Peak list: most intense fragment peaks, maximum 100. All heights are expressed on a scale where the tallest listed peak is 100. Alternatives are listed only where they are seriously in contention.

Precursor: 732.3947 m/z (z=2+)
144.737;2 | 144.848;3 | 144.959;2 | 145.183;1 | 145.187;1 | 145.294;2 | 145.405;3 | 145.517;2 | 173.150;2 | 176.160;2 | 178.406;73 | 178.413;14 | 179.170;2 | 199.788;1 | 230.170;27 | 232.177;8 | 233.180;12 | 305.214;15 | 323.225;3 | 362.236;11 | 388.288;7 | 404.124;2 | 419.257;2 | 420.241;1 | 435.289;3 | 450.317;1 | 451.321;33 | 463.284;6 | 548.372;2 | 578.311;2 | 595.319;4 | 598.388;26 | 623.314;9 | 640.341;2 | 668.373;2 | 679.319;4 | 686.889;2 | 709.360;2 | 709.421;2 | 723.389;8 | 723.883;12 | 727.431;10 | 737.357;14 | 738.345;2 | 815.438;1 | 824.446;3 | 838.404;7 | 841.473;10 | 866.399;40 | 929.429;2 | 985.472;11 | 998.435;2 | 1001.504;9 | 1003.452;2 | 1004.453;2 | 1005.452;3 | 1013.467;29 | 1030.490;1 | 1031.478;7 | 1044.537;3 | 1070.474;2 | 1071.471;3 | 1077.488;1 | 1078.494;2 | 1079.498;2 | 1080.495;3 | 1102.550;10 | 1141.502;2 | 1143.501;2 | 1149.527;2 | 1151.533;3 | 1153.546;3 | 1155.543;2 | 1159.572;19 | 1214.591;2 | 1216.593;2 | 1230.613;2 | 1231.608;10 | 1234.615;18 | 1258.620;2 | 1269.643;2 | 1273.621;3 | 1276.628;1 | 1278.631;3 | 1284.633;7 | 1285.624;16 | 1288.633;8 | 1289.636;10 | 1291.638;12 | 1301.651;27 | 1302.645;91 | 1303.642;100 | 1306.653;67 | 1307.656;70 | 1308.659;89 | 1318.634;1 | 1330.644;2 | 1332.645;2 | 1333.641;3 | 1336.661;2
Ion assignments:
m/z 305.21: tag ion
m/z 362.24: b1
m/z 404.12: int(C(cam)NE)
m/z 435.29: a2
m/z 451.32: y1
m/z 463.28: b2
m/z 595.32: a3
m/z 598.39: y2
m/z 623.31: b3
m/z 709.36: a4
m/z 709.42: y3-H2O
m/z 723.39: precursor-H2O²⁺
m/z 723.88: precursor-NH3²⁺
m/z 727.43: y3
m/z 737.36: b4
m/z 824.45: y4-NH3
m/z 838.40: a5
m/z 841.47: y4
m/z 866.40: b5
m/z 985.47: a6
m/z 1001.50: y5
m/z 1013.47: b6
m/z 1102.55: y6
Rank 1: (tmtpro)-GTC(cam)NEFK(tmtpro)
ID confidence: 0.99
Modified residues: a TMTpro tag on the N-terminus, carbamidomethylation on C3 and a TMTpro tag on K7 | Chemical formula: C51[13C]14H104N12[15N]4O19S | Calculated monoisotopic mass: 1462.7735 Da | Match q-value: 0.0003 | From protein: Cathepsin Z (CTSZ, Q9UBR2) | Residues: 171-177 | Protein's organism: Homo sapiens | Neutral mass: 1462.775 Da | Specificity: one end was not made by the enzyme | Residues the ladder does not order: none

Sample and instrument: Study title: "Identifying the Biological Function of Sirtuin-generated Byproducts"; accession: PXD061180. Material from Homo sapiens was analysed. Sample details: strain: HCT116; material: cell lysate; extract: soluble fraction after 48-58 °C heat gradient; multiplexed treatments: water control, O-acetyl-ADP-ribose, ADP-ribose, nicotinamide, NAD, AMP (1 mM each). Cleaved with trypsin. Precursors were fragmented using HCD; instrument: Orbitrap Fusion Lumos.